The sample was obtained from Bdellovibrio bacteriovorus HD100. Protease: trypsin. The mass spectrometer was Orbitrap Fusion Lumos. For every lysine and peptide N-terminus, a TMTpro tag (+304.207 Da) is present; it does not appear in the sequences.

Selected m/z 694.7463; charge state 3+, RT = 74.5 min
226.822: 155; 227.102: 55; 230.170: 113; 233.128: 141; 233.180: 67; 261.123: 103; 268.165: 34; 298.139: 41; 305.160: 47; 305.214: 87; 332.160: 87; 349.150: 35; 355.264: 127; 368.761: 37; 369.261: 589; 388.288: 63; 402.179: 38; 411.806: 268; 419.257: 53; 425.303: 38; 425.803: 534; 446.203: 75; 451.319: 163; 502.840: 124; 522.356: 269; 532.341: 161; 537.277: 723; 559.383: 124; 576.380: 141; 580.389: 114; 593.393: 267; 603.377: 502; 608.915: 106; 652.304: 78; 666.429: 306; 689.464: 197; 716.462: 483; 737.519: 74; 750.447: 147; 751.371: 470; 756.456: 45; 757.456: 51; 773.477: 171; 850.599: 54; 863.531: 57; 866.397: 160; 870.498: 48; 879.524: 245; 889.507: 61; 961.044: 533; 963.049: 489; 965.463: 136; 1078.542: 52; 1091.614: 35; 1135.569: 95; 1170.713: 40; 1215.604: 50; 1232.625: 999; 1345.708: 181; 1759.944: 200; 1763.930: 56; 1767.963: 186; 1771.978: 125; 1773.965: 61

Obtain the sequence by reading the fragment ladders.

At charge 3+, a precursor m/z of 694.7463 gives a neutral mass of 2081.217 Da.

y series, reading in from the C-terminus, initial value water plus a proton (19.018):
y? 537.277: +518.259 = an unread stretch
y? 652.304: +115.027 = D
y? 751.371: +99.067 = V
y? 866.397: +115.026 = D
y? 965.463: +99.066 = V
y? 1078.542: +113.079 = L/I
y? 1135.569: +57.027 = G
y? 1232.625: +97.056 = P
y? 1345.708: +113.083 = L/I
Interval from the last y ion to the full peptide (MH+): 736.52 = K(+304.21) with the terminal +304.21

With a proton (1.007) as the starting point, the b ladder from the N-terminus reads:
b1 737.519: +736.512 = K(+304.21) with the terminal +304.21
b2 850.599: +113.080 = L/I

The steps fix KLPGLVDVD(518.259 Da), where a mass stands for residues that they leave open. L = Leu or Ile.

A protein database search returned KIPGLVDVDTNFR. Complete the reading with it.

518.259 = TNFR (calculated 518.260)
Whole peptide: calculated 2081.213 Da, measured 2081.217.

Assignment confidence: 0.99
Marked peaks: y11 at 1232.625 | y4 at 537.277 | b1++ at 369.261 | b2++ at 425.803 | y6 at 751.371 | b7++ at 666.429 | y12 at 1345.708 | b9++ at 773.477 | y7 at 866.397 | y8 at 965.463 | b4++ at 502.840 | b5++ at 559.383 | b6++ at 608.915 | y10 at 1135.569 | intact tag at 305.214 | y5 at 652.304 | b1 at 737.519 | b2 at 850.599 | y9 at 1078.542 | y11-NH3 at 1215.604 | y2-NH3 at 305.160 | int IPG at 268.165
Looks chimeric with: GGIAIYPYANYAAK [z=3] - b2 at 419.257 | y1 at 451.319 | y2 at 522.356 | b3 at 532.341 | y3 at 593.393 | b4 at 603.377 | b5 at 716.462 | y4 at 756.456 | y5 at 870.498 | b6 at 879.524